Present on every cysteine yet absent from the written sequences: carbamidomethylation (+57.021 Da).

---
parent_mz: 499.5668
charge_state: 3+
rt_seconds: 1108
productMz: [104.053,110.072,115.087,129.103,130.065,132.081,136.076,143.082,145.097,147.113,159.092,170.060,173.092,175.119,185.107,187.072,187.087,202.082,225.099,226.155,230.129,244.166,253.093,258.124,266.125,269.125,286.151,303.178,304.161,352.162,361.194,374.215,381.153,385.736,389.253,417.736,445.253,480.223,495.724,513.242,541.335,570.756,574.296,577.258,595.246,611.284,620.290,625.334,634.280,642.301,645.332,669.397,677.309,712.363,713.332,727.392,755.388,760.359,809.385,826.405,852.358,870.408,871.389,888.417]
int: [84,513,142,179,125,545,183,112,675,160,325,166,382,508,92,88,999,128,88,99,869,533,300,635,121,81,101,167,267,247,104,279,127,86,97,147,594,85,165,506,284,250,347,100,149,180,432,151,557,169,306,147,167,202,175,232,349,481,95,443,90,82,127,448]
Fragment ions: {"175.119": "y1+", "303.178": "y2+", "374.215": "y3+", "445.253": "y4+", "574.296": "y5+", "645.332": "y6+", "760.359": "y7+", "888.417": "y8+", "513.242": "y9++", "570.756": "y10++", "620.290": "y11++", "713.332": "y12++", "258.124": "b2+", "852.358": "b7+", "286.151": "y2-NH3+", "870.408": "y8-H2O+", "871.389": "y8-NH3+", "611.284": "y11-H2O++", "230.129": "a2+", "115.087": "int. AA-CO", "143.082": "int. AA", "187.072": "int. DA", "225.099": "int. DH-CO", "253.093": "int. DH", "266.125": "int. HQ", "352.162": "int. VDH", "381.153": "int. DHQ", "480.223": "int. VDHQ", "110.072": "immonium H", "159.092": "immonium W"}
ID: AWVDHQDAEAAQR (0.99)
Mods: none | Molecular formula: C63H93N21O22 | Monoisotopic mass: 1495.6804 Da | Mass error: -1.2 ppm | Matched intensity: 51% | Cleavages seen: 12 of 12 | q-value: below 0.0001 | Organism: Paracoccus denitrificans | Neutral mass: 1495.679 Da | Stretches of unproven order: none

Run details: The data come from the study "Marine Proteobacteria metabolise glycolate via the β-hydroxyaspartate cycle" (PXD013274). The biological source of the sample is Paracoccus denitrificans PD1222. The sample: strain: PD1222; material: cells; time: mid-exponential phase; extract: SDS lysate, tryptic peptides (SP3). The digest was prepared with trypsin. These spectra were measured on Q Exactive.